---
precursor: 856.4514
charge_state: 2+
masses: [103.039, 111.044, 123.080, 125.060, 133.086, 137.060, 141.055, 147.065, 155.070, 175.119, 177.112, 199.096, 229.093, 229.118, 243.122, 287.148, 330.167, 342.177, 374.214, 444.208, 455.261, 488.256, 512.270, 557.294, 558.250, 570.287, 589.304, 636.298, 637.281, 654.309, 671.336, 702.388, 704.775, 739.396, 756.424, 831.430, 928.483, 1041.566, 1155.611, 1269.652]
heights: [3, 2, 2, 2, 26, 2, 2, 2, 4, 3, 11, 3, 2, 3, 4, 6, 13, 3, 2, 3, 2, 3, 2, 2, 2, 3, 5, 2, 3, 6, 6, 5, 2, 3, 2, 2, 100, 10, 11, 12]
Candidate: ITDLNNLPELTNAQR
Certainty: high, 99%
Modifications: none
Calculated monoisotopic mass: 1710.8901 Da
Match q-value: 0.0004
Protein: Sll1785 protein (sll1785, P73600)
Residues: 192-206
Protein's organism: Synechocystis sp.
Neutral mass: 1710.888 Da
Order not fixed by the main ion series: I1-D3, A13-Q14
Annotation: y1 = 175.12, int(NN) = 229.09, int(DL) = 229.12, b3 = 330.17, int(LNN) = 342.18, y3 = 374.21, int(TDLN) = 444.21, int(LNNL) = 455.26, y4 = 488.26, b5 = 557.29, y5 = 589.30, b6-NH3 = 654.31, b6 = 671.34, y6 = 702.39, y7 = 831.43, y8 = 928.48, y9 = 1041.57, y10 = 1155.61, y11 = 1269.65

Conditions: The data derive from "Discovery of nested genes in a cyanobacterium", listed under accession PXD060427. The sample material stems from Synechocystis sp. PCC 6803. Conditions of this sample: strain: PCC 6803; material: cells; genotype: wild type with plasmid pVZ322S expressing Chr1_116115-3xFLAG; treatment: bait: Chr1_116115-3xFLAG; time: 24 h after rhamnose induction; medium: CD medium (high-density cultivation); extract: anti-FLAG co-immunoprecipitation eluate. Digestion was done with trypsin. Data acquired on Q Exactive HF. Fragment peaks have been charge-reduced to 1+ wherever their charge could be determined.